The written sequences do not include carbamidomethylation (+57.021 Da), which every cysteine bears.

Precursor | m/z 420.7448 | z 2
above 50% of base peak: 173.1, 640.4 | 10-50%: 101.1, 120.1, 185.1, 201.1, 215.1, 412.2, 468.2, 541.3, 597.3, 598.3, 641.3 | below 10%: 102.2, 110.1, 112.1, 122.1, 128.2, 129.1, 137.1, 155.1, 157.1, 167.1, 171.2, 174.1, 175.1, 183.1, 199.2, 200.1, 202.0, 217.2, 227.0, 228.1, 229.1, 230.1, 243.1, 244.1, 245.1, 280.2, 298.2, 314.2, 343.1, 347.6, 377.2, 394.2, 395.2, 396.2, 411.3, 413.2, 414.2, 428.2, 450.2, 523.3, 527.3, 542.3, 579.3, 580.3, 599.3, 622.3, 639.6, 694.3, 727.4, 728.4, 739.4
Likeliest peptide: TVVENIR(+10.01) (99%)
PTMs: a heavy SILAC label on R7
Monoisotopic mass: 839.4740 Da
Precursor mass error: +1.2 ppm
Explained intensity: 55%
Bonds covered: 6 of 6
Protein: Nuclear pore complex protein Nup107 (NUP107, P57740)
Observed mass: 839.475 Da
Assignments: 185.1 y1 | 298.2 y2 | 412.2 y3 | 541.3 y4 | 640.4 y5 | 739.4 y6 | 201.1 b2 | 167.1 y1-H2O | 280.2 y2-H2O | 394.2 y3-H2O | 523.3 y4-H2O | 622.3 y5-H2O | 183.1 b2-H2O | 173.1 a2 | 413.2 y3 M+1 | 542.3 y4 M+1 | 641.3 y5 M+1

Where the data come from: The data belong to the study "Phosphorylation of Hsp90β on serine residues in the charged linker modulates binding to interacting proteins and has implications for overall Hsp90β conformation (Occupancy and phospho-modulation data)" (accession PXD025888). This sample is of Homo sapiens origin. Instrument | Orbitrap Fusion. MS2 resolution: low (0.5 m/z tolerance).